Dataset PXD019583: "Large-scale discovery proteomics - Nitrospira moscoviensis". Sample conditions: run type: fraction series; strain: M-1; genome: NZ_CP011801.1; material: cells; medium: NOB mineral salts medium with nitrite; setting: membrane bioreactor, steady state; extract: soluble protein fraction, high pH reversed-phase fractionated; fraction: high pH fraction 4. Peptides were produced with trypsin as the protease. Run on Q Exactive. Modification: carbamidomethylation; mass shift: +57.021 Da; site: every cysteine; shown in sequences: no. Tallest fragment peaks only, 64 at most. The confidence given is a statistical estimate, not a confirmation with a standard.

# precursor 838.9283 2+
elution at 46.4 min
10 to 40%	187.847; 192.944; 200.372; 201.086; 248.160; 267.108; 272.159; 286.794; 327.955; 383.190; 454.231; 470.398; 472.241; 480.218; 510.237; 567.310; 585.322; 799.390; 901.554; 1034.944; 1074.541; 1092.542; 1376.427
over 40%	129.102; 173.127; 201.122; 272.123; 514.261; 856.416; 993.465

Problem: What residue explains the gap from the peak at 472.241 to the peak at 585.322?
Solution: Observed difference: 113.081. Matching residue: leucine or isoleucine (L/I). Residue mass: 113.084.

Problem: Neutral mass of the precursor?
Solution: A neutral mass of 1675.842 Da follows from (m/z − 1.00728) × 2.

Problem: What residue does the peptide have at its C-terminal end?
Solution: Lysine [K].

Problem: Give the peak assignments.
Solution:
- 248.160: y2
- 514.261: y4
- 799.390: y7
- 856.416: y8
- 993.465: y9
- 1092.542: y10
- 201.122: b2
- 272.159: b3
- 472.241: b5
- 585.322: b6
- 129.102: y1-H2O
- 1074.541: y10-H2O
- 383.190: b4-H2O
- 454.231: b5-H2O
- 567.310: b6-H2O
- 173.127: a2
- 201.086: int(AE)
- 267.108: int(HE)
- 272.123: int(AEA)

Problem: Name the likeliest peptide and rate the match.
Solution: SLAEALVHGGIDHETK 99%